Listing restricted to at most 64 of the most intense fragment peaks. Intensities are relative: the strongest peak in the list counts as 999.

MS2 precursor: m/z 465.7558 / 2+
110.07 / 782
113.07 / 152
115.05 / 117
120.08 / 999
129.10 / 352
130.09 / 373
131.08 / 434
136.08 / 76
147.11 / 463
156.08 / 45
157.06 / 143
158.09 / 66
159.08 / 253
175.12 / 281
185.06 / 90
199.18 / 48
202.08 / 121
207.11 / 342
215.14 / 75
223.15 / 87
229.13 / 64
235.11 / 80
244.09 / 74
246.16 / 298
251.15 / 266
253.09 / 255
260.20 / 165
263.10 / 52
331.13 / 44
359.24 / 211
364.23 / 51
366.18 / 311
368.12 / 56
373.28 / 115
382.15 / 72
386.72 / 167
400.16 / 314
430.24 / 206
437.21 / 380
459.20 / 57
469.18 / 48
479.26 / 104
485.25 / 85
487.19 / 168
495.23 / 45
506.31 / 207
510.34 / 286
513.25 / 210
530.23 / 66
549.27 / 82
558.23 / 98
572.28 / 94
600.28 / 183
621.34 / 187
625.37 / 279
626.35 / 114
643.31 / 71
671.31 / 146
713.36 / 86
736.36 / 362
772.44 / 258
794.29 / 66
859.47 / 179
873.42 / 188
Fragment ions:
y1 147.11
y2 260.20
y3 373.28
y4 510.34
y5 625.37
y6 772.44
y6++ 386.72
y7 859.47
y7++ 430.24
b2 159.08
b5 558.23
b6 671.31
y1-H2O 129.10
y1-NH3 130.09
a2 131.08
a5 530.23
internal SF-CO 207.11
internal HL-CO 223.15
internal SF 235.11
internal HL 251.15
internal DH 253.09
internal FD 263.10
internal HLL 364.23
internal DHL 366.18
internal FDH 400.16
internal DHLL 479.26
internal SFDH 487.19
internal FDHL 513.25
imm(H) 110.07
imm(F) 120.08
Likeliest peptide: ASFDHLLK (0.99)
PTMs: none | Chemical formula: C43H67N11O12 | Precursor error: -0.0 ppm | Neutral mass: 929.497 Da | Order not fixed by the main ion series: none

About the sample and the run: Species of origin: Drosophila melanogaster. The digesting enzyme was trypsin. Mass spectrometer Q Exactive, fragmentation HCD.